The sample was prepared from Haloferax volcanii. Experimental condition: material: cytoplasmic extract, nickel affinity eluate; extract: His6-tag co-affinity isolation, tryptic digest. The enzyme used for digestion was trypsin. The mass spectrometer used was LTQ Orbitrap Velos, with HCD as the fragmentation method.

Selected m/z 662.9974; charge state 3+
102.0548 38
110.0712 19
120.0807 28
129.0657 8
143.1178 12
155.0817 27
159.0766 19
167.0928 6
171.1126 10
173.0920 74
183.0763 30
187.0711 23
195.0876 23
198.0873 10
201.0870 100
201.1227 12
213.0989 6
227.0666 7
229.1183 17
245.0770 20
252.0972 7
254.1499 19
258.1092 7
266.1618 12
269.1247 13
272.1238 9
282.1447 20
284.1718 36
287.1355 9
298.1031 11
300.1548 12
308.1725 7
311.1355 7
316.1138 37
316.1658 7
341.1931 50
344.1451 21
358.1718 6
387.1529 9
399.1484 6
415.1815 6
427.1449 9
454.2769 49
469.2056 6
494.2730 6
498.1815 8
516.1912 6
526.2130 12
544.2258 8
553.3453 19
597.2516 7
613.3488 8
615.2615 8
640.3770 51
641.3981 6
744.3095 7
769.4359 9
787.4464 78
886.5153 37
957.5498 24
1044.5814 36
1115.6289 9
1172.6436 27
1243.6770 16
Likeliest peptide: EAVEDAEAGASAVFSVLGHK
Conf.: 99%
Elemental formula: C86H135N23O31 | Theoretical neutral mass: 1985.9694 Da | Precursor error: +0.5 ppm | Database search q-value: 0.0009 | Measured neutral mass: 1985.970 Da | Termini: one end was not made by the enzyme
Ions assigned:
| m/z | ion |
|---|---|
| 284.1718 | y2 |
| 341.1931 | y3 |
| 454.2769 | y4 |
| 553.3453 | y5 |
| 640.3770 | y6 |
| 787.4464 | y7 |
| 886.5153 | y8 |
| 957.5498 | y9 |
| 1044.5814 | y10 |
| 1115.6289 | y11 |
| 1172.6436 | y12 |
| 1243.6770 | y13 |
| 201.0870 | b2 |
| 300.1548 | b3 |
| 544.2258 | b5 |
| 615.2615 | b6 |
| 744.3095 | b7 |
| 266.1618 | y2-H2O |
| 769.4359 | y7-H2O |
| 183.0763 | b2-H2O |
| 282.1447 | b3-H2O |
| 526.2130 | b5-H2O |
| 597.2516 | b6-H2O |
| 102.0548 | a1 |
| 173.0920 | a2 |
| 129.0657 | int. AG |
| 143.1178 | int. AV-CO |
| 159.0766 | int. AS |
| 167.0928 | int. GH-CO |
| 171.1126 | int. AV |
| 187.0711 | int. DA |
| 195.0876 | int. GH |
| 201.1227 | int. VE-CO |
| 227.0666 | int. ED-H2O |
| 229.1183 | int. VE |
| 245.0770 | int. ED |
| 258.1092 | int. EAG |
| 272.1238 | int. AEA |
| 287.1355 | int. AGAS |
| 298.1031 | int. EDA-H2O |
| 308.1725 | int. LGH |
| 316.1138 | int. EDA |
| 344.1451 | int. VED |
| 387.1529 | int. DAEA |
| 415.1815 | int. AVED |
| 110.0712 | immonium H |
| 120.0807 | immonium F |